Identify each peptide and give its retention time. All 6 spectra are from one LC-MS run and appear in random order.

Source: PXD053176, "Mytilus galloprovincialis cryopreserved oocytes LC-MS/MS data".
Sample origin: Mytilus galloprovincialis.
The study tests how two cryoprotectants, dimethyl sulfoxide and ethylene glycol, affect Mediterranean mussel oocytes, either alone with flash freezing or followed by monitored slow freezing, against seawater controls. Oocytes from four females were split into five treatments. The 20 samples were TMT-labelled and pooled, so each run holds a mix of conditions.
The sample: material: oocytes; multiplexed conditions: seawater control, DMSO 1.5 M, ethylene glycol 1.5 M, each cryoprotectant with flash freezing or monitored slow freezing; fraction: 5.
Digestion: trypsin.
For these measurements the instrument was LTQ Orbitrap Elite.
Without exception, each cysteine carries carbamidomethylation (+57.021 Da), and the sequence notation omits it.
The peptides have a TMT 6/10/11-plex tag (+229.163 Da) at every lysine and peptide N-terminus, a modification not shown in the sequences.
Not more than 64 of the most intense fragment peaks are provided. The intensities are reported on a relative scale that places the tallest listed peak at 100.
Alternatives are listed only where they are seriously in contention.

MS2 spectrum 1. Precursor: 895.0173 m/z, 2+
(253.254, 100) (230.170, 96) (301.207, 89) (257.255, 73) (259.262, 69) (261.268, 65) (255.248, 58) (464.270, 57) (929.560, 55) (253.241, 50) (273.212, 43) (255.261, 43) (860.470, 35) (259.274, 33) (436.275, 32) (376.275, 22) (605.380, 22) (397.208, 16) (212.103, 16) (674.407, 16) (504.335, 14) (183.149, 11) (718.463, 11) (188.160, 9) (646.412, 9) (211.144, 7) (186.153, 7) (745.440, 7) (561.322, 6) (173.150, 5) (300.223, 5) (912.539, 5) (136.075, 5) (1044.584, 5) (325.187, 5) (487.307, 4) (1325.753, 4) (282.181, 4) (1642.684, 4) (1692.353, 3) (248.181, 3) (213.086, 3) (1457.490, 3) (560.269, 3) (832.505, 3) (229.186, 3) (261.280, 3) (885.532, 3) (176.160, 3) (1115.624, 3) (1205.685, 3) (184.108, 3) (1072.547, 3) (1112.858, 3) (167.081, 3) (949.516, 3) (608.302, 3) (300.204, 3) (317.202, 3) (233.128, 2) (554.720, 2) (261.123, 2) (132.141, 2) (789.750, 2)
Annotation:
376.275: y1
504.335: y2
605.380: y3
718.463: y4
832.505: y5
929.560: y6
1044.584: y7
1115.624: y8
1325.753: y10
301.207: b1
464.270: b2
561.322: b3
674.407: b4
745.440: b5
860.470: b6
487.307: y2-NH3
912.539: y6-NH3
273.212: a1
436.275: a2
646.412: a4
282.181: internal PLA
325.187: internal PNL
397.208: internal PLAD
608.302: internal PLADPN
136.075: immonium Y
230.170: whole tag
Best hit: AYPLADPNLTQK
Match confidence: 99%
Eluted at 117.3 min

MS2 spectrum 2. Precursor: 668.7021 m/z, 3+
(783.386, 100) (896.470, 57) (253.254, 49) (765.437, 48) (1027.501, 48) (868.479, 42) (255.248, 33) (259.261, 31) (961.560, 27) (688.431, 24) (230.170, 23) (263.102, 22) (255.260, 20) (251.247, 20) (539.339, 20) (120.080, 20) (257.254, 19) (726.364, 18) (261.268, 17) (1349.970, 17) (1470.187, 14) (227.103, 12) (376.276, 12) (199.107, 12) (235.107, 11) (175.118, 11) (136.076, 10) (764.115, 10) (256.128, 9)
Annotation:
376.276: y1
539.339: y2
765.437: y4
726.364: b4
783.386: b5
896.470: b6
1027.501: b7
868.479: a6
199.107: internal PE-CO
227.103: internal PE
120.080: immonium F
136.076: immonium Y
230.170: whole tag
Best hit: GFYEGIMIVPEYK
Match confidence: 99%
Eluted at 163.9 min

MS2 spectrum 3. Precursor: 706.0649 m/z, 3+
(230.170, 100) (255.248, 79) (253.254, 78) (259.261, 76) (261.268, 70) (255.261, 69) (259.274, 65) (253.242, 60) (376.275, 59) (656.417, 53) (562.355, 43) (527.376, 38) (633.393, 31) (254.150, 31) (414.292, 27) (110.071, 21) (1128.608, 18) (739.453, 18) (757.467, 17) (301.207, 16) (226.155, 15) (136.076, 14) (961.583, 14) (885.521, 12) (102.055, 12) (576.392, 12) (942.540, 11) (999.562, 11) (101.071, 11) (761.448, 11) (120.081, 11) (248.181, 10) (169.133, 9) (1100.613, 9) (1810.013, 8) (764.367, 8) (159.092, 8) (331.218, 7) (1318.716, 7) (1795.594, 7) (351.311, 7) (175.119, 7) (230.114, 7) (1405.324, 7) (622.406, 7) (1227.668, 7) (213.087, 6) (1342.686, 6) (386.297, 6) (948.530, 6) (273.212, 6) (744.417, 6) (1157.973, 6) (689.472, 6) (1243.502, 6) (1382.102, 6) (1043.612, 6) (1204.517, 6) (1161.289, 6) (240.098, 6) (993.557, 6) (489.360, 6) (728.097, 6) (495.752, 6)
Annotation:
376.275: y1
562.355: y2
633.393: y3
761.448: y4
301.207: b1
414.292: b2
527.376: b3
656.417: b4
757.467: b5
885.521: b6
942.540: b7
999.562: b8
1128.608: b9
1227.668: b10
744.417: y4-NH3
1342.686: y10-NH3
739.453: b5-H2O
273.212: a1
386.297: a2
1100.613: a9
101.071: immonium Q
102.055: immonium E
159.092: immonium W
230.170: whole tag
Best hit: ALIETQGGEVQQAWK
Match confidence: 99%
Eluted at 124.1 min

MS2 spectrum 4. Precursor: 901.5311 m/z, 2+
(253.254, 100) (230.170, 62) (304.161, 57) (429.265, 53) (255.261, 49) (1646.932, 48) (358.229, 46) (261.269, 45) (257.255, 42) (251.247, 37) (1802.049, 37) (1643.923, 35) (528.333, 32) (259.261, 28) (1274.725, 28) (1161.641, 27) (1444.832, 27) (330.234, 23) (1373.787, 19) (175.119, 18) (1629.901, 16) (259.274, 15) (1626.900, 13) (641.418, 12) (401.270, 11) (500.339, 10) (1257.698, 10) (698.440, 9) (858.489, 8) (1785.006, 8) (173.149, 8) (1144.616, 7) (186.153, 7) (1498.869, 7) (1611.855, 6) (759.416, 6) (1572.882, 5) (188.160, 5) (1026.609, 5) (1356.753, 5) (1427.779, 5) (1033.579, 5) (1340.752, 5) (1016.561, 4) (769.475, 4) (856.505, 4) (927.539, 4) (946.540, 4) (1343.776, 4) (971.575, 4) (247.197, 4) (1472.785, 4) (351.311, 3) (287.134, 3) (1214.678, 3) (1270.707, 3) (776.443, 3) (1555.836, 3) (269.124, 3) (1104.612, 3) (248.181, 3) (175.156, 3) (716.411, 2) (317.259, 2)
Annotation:
175.119: y1
304.161: y2
776.443: y4
946.540: y6
1033.579: y7
1104.612: y8
1161.641: y9
1274.725: y10
1373.787: y11
1444.832: y12
358.229: b1
429.265: b2
528.333: b3
641.418: b4
698.440: b5
769.475: b6
856.505: b7
927.539: b8
1026.609: b9
287.134: y2-NH3
759.416: y4-NH3
858.489: y5-NH3
1016.561: y7-NH3
1144.616: y9-NH3
1257.698: y10-NH3
1356.753: y11-NH3
330.234: a1
401.270: a2
500.339: a3
1802.049: parent
230.170: whole tag
Best hit: QAVLGASAVKDER
Match confidence: 99%
Eluted at 80.5 min

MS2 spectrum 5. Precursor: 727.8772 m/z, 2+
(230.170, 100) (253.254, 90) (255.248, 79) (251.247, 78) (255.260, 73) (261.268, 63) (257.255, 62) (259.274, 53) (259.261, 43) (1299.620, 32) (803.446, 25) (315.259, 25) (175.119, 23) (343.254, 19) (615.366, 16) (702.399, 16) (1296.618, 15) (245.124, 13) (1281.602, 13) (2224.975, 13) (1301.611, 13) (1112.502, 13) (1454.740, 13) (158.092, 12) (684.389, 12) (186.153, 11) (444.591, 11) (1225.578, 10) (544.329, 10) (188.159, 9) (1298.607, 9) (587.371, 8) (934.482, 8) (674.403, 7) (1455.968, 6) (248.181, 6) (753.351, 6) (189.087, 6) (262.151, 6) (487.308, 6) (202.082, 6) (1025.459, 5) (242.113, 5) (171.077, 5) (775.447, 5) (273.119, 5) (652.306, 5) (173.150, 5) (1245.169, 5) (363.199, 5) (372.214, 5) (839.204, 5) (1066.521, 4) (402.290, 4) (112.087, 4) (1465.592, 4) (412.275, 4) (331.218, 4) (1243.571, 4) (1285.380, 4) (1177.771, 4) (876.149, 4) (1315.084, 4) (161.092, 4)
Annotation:
175.119: y1
262.151: y2
363.199: y3
652.306: y6
753.351: y7
1025.459: y10
1112.502: y11
343.254: b1
544.329: b3
615.366: b4
702.399: b5
803.446: b6
934.482: b7
158.092: y1-NH3
245.124: y2-NH3
412.275: b2-H2O
684.389: b5-H2O
315.259: a1
402.290: a2
587.371: a4
674.403: a5
775.447: a6
1454.740: parent
112.087: immonium R-NH3
230.170: whole tag
Best hit: LSNASTMASTSR
Match confidence: 99%
Eluted at 72.7 min

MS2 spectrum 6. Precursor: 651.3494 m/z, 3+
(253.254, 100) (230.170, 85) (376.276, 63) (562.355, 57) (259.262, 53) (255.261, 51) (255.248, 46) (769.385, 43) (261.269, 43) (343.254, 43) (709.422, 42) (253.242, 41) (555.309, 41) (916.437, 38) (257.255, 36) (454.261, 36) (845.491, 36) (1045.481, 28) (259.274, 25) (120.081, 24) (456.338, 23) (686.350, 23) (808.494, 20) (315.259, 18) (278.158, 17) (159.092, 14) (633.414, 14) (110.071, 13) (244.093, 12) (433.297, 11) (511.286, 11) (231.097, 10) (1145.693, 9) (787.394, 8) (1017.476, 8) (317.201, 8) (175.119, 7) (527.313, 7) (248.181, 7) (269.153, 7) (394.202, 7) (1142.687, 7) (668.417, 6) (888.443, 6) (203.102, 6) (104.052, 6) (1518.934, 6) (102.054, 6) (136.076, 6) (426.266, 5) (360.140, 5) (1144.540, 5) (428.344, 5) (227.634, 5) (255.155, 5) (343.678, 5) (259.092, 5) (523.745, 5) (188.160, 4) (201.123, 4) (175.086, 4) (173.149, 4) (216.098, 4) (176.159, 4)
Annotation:
376.276: y1
562.355: y2
709.422: y3
808.494: y4
317.201: b1
454.261: b2
227.634: b2(2+)
555.309: b3
278.158: b3(2+)
686.350: b4
343.678: b4(2+)
787.394: b5
394.202: b5(2+)
916.437: b6
1045.481: b7
1144.540: b8
269.153: b3-H2O(2+)
769.385: b5-H2O
426.266: a2
527.313: a3
888.443: a6
203.102: internal TE-CO
231.097: internal TE
259.092: internal EE
360.140: internal TEE
102.054: immonium E
104.052: immonium M
110.071: immonium H
120.081: immonium F
159.092: immonium W
230.170: whole tag
Best hit: SHTMTEEVVFWK
Match confidence: 99%
Eluted at 122.4 min